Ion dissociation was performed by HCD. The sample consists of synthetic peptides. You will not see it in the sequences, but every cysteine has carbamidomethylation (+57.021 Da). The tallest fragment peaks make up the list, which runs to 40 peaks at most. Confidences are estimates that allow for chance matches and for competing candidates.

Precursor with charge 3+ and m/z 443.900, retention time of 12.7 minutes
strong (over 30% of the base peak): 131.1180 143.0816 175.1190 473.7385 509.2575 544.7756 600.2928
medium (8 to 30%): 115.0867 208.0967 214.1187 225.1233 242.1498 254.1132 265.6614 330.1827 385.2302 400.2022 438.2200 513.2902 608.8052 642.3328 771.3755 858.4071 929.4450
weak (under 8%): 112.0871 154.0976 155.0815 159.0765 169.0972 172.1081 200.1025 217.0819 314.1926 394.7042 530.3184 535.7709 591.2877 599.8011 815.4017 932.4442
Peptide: LQAAASEEQARR (99%)
PTMs: none; Chemical formula: C53H92N20O20; Calculated mass: 1328.6797 Da; Matched intensity: 83%; Cleavages seen: 9 of 11; Measured neutral mass: 1328.678 Da; Order taken from the database: Q9-R11
Fragment assignments:
* 112.0871 = imm. R-NH3
* 115.0867 = internal AA-CO
* 143.0816 = internal AA
* 159.0765 = internal AS
* 172.1081 = internal QA-CO
* 175.1190 = y1
* 200.1025 = internal QA
* 214.1187 = internal AAA
* 217.0819 = internal SE
* 225.1233 = b2-NH3
* 242.1498 = b2
* 265.6614 = y4 2+
* 314.1926 = y2-NH3
* 330.1827 = y5 2+
* 385.2302 = y3-NH3
* 394.7042 = y6 2+
* 438.2200 = y7 2+
* 473.7385 = y8 2+
* 509.2575 = y9 2+
* 513.2902 = y4-NH3
* 530.3184 = y4
* 535.7709 = y10-H2O 2+
* 544.7756 = y10 2+
* 599.8011 = y11-H2O 2+
* 600.2928 = y11-NH3 2+
* 608.8052 = y11 2+
* 642.3328 = y5-NH3
* 771.3755 = y6-NH3
* 858.4071 = y7-NH3
* 929.4450 = y8-NH3